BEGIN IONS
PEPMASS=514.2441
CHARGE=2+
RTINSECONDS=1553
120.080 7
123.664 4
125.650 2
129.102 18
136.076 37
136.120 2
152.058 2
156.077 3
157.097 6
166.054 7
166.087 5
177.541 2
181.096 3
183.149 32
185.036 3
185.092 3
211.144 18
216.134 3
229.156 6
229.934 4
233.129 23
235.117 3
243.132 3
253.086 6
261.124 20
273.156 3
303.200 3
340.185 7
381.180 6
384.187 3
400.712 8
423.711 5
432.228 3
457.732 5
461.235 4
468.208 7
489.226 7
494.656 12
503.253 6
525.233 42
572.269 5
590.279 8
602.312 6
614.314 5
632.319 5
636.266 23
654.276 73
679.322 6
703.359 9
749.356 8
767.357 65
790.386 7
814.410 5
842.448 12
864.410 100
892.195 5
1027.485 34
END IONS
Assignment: YPLEGSKSM(+15.99)
Probability correct: 99%
Formula: C44H70N10O16S
Matched intensity: 72%
From protein: GPI alpha-1,2-mannosyltransferase 3 (PIGB, Q92521)
Organism: Homo sapiens
Labelled peaks: 166.05: y1 | 253.09: y2 | 381.18: y3 | 468.21: y4 | 525.23: y5 | 654.28: y6 | 767.36: y7 | 384.19: y7++ | 864.41: y8 | 261.12: b2 | 503.25: b4 | 461.24: y5-CH4SO | 590.28: y6-CH4SO | 636.27: y6-H2O | 703.36: y7-CH4SO | 749.36: y7-H2O | 423.71: y8-H2O++ | 233.13: a2 | 183.15: int PL-CO | 211.14: int PL | 216.13: int SK | 243.13: int LE | 273.16: int GSK | 340.19: int PLE | 136.08: Y immonium

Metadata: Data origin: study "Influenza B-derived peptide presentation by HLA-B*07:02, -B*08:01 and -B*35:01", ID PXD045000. Organism: Homo sapiens. Recorded for this sample: strain: C1R.B*35:01; material: B-lymphoblastoid cells; genotype: transfected with HLA-B*35:01; treatment: uninfected; extract: HLA class I peptides immunopurified with W6/32 antibody; fraction: pool 2. No protease step here; the peptides were measured undigested. Note that the instrument was Q Exactive.